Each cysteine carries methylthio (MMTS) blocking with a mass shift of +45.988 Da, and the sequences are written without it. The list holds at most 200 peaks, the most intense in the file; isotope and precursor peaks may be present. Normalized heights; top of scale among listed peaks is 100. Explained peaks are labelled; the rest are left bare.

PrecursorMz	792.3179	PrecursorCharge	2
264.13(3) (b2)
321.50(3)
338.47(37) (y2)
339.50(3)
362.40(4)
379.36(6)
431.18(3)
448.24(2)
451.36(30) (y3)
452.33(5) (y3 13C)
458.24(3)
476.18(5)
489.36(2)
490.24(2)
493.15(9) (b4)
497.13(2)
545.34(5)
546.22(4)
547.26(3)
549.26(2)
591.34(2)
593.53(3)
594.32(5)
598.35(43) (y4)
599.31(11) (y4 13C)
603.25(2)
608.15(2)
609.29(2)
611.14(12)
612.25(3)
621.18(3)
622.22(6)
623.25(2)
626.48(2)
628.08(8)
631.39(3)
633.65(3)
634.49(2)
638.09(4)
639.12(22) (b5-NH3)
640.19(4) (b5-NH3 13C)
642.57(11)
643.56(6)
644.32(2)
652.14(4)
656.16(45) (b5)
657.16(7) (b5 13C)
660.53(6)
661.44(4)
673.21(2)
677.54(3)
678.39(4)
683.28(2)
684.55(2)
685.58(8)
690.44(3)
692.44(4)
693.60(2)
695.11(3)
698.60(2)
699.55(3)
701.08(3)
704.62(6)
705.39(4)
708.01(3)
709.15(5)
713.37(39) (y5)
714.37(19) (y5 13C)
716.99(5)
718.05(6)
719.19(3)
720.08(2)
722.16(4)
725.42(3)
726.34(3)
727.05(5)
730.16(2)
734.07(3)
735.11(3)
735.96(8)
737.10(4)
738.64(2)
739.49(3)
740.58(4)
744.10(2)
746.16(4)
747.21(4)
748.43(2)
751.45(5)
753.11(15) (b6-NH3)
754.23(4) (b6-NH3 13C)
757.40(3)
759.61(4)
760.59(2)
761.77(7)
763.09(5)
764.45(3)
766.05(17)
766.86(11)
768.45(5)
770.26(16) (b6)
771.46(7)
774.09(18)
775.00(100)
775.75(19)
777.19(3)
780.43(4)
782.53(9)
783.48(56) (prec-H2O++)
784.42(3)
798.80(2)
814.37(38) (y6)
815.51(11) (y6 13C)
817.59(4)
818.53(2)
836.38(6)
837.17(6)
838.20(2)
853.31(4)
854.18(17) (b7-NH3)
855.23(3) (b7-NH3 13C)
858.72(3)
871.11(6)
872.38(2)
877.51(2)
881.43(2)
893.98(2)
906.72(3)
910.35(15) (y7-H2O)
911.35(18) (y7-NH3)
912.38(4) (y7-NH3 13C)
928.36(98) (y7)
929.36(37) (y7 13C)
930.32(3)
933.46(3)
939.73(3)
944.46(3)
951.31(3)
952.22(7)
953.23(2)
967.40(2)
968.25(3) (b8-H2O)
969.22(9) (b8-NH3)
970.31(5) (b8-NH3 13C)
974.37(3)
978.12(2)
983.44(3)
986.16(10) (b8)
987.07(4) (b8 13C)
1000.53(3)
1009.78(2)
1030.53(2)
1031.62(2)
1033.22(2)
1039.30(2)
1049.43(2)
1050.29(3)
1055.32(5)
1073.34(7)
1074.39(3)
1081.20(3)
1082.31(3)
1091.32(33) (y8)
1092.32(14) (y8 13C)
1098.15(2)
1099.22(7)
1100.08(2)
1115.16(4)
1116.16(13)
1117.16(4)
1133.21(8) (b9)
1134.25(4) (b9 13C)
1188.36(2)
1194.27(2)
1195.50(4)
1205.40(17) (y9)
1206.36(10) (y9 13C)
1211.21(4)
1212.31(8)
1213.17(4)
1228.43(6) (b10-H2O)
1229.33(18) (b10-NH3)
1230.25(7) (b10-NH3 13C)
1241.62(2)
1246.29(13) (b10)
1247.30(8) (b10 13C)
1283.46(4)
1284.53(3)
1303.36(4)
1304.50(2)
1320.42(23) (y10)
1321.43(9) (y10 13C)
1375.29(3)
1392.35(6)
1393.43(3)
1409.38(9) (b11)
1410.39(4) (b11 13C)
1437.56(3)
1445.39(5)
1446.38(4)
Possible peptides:
  CNDNYNTDFIYR (confident, 99%)
Chemical formula: C67H94N18O23S2 | Mass error: +2.0 ppm | Explained intensity: 53% | Bond coverage: 10 of 11 | Protein's organism: Bemisia tabaci | Precursor neutral mass: 1582.621 Da | Residues whose order the peaks leave open: C1-N2

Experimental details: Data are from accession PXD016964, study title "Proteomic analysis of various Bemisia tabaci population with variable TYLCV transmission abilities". This one is from Bemisia tabaci. Recorded for this sample: material: whole adult insects; medium: cotton seedlings. The peptides result from digestion with trypsin. Spectrometer: LTQ Orbitrap Velos. Fragments were measured at unit resolution, so match them within 0.5 m/z.